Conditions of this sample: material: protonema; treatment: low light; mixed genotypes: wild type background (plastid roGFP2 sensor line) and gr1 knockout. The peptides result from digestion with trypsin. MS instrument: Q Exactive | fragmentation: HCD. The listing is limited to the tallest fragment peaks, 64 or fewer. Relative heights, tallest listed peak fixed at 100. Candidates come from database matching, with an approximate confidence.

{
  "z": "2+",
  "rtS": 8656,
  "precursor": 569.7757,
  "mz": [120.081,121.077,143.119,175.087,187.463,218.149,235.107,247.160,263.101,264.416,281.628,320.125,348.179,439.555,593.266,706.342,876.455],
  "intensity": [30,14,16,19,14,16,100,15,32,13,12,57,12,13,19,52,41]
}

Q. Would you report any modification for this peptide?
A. Negative.

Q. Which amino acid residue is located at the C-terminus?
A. Lysine [K].

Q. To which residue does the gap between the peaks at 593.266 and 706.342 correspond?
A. Between the peaks lies a gap of 113.076, matching leucine or isoleucine (L/I), for which the residue mass is 113.084.

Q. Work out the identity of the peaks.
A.
ion	m/z
y2 +AK	218.149
y5 +MDE	593.266
y6 +I	706.342
y8 +GI	876.455
b2 +DF	263.101
b3 +G	320.125
a2	235.107
F immonium	120.081

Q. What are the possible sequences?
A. DFGIIMDEAK
Estimated confidence: 99%

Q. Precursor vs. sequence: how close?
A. With a calculated m/z of 569.7761, the error comes to -0.7 ppm.

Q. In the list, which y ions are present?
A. y2, y5, y6 and y8.

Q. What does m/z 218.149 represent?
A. The ion observed at m/z 218.149 is y2. It represents the last 2 residues (AK), charge 1+.

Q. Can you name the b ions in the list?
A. b2 and b3.